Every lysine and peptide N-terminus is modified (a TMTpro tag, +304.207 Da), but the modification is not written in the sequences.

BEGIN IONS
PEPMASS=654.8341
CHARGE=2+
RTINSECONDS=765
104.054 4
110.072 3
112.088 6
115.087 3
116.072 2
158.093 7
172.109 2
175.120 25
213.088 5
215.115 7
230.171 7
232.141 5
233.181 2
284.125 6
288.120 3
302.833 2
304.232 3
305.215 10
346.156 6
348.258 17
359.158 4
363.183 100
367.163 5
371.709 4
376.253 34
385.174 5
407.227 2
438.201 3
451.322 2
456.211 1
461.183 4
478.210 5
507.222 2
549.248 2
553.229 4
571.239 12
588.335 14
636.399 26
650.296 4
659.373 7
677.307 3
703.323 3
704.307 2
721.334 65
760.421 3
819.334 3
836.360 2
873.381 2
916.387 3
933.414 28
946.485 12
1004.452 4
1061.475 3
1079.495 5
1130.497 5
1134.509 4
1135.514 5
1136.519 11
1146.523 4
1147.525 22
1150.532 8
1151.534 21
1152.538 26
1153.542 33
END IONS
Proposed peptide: APDATADMGR [99%]
Calculated mass: 1307.6464 Da
Error: +5.5 ppm
Explained intensity: 64%
Species: Mus musculus
Observed mass: 1307.654 Da
Stretches of unproven order: none
Peak annotations:
104.054	imm M
112.088	imm R-NH3
158.093	y1-NH3
175.120	y1
213.088	int. PD
215.115	y2-NH3
232.141	y2
284.125	int. PDA
288.120	int. DAT
305.215	whole tag
346.156	y3-NH3
348.258	a1
359.158	int. DATA
363.183	y3
376.253	b1
385.174	int. PDAT
456.211	int. PDATA
461.183	y4-NH3
478.210	y4
549.248	y5
571.239	int. PDATAD
588.335	b3
650.296	y6
659.373	b4
703.323	y7-H2O
704.307	y7-NH3
721.334	y7
760.421	b5
819.334	y8-NH3
836.360	y8
916.387	y9-NH3
933.414	y9
946.485	b7

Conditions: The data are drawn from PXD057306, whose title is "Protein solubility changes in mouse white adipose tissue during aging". The origin of the sample is Mus musculus. Sample conditions: run type: fraction series; material: white adipose tissue; fraction: basic pH reverse phase fraction 12. The proteins underwent trypsin digestion. Instrument and fragmentation method: Q Exactive HF, HCD.